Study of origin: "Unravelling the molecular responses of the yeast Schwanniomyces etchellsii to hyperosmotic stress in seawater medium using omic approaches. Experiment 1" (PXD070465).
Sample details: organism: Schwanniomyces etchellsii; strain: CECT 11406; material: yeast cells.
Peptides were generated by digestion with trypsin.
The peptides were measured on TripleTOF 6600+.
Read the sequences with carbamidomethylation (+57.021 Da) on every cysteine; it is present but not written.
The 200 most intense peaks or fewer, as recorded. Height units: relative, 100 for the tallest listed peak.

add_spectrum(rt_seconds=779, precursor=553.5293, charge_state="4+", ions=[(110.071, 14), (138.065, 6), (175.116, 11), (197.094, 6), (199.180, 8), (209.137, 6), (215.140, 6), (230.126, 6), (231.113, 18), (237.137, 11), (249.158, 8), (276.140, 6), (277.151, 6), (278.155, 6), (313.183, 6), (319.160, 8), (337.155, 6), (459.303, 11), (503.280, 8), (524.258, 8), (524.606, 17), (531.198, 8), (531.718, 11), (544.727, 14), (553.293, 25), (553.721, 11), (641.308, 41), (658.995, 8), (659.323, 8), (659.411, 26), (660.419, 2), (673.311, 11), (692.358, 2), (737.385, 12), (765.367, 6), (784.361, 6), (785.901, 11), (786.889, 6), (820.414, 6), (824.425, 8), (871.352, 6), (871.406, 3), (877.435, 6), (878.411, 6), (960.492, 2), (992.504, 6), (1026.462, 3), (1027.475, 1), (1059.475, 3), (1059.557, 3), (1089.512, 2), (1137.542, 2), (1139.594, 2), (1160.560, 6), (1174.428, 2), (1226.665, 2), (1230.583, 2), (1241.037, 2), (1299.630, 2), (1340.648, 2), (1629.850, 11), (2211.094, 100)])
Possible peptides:
1) HVGFAEPPKELEEHHDALR (confidence 0.90)
PTMs: none; Calculated mass: 2210.0869 Da; Error: +0.6 ppm; Matched intensity: 41%; Bond coverage: 5 of 18; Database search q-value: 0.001
What each peak is:
m/z 110.071: imm. H
m/z 175.116: y1
m/z 209.137: a2
m/z 237.137: b2
m/z 276.140: b3-H2O
m/z 641.308: b6
m/z 658.995: y17+++
m/z 659.323: y17+++ isotope
m/z 737.385: y12++
m/z 785.901: y13++
m/z 877.435: y7
m/z 1230.583: y10-H2O
m/z 2211.094: precursor